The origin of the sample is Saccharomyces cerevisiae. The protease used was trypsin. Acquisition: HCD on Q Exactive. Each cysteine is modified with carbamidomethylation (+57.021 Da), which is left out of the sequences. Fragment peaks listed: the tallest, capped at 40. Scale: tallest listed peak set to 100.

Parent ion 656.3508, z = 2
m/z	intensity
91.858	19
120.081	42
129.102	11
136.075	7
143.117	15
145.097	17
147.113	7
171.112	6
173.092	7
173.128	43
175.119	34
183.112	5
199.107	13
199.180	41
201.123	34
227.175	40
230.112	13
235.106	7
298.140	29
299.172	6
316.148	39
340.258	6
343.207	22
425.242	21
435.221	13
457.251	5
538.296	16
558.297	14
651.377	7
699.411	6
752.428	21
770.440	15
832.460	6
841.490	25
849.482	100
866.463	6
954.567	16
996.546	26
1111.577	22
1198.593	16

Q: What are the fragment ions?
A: 120.08 (imm F); 136.08 (imm Y); 171.11 (internal-PT-CO); 173.13 (a2); 175.12 (y1); 183.11 (b2-H2O); 199.11 (internal-PT); 201.12 (b2); 298.14 (b3-H2O); 316.15 (b3); 425.24 (y7²⁺); 538.30 (y4); 651.38 (y5); 752.43 (y6); 832.46 (y7-NH3); 849.48 (y7); 996.55 (y8); 1111.58 (y9); 1198.59 (y10)

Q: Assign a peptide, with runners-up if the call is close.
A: ISDFPTIYSLR
Est. probability: 0.99
Not ruled out: nothing close

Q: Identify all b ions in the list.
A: b2 and b3.

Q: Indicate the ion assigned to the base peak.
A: The ion y7 accounts for m/z 849.482: the last 7 residues (PTIYSLR), charge 1+.

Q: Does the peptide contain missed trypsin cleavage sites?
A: No, none.

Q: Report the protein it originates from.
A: DNA replication licensing factor MCM2 (MCM2, P29469), residues 297 to 307.